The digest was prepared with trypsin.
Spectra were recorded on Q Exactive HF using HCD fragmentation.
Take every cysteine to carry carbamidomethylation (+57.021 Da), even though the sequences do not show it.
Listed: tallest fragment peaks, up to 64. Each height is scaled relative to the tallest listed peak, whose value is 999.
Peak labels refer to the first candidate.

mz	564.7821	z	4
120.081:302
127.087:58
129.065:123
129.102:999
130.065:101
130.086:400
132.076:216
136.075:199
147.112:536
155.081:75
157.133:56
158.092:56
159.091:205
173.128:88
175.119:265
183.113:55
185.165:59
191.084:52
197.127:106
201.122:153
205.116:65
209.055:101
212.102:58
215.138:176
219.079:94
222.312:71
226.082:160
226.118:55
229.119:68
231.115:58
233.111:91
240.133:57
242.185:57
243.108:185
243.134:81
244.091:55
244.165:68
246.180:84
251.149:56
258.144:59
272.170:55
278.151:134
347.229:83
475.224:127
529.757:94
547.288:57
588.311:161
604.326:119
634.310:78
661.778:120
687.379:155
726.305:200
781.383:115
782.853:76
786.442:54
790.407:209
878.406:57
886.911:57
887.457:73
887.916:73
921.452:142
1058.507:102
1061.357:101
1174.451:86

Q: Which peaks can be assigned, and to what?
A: y(1)-H2O = 129.102, y(1)-NH3 = 130.086, y(1) = 147.112, imm(W) = 159.091, b(2)-NH3 = 226.082, b(2) = 243.108, y(2) = 246.180, y(3) = 347.229, y(8)++ = 529.757, y(5) = 604.326, y(15)+++ = 634.310, y(6) = 790.407, y(14)-NH3++ = 878.406, y(14)++ = 886.911, y(7) = 921.452, y(8) = 1058.507

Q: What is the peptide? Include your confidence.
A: NQLKEDQDKVHMWEQTVK
ID confidence: 99%

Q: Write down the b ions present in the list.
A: b2.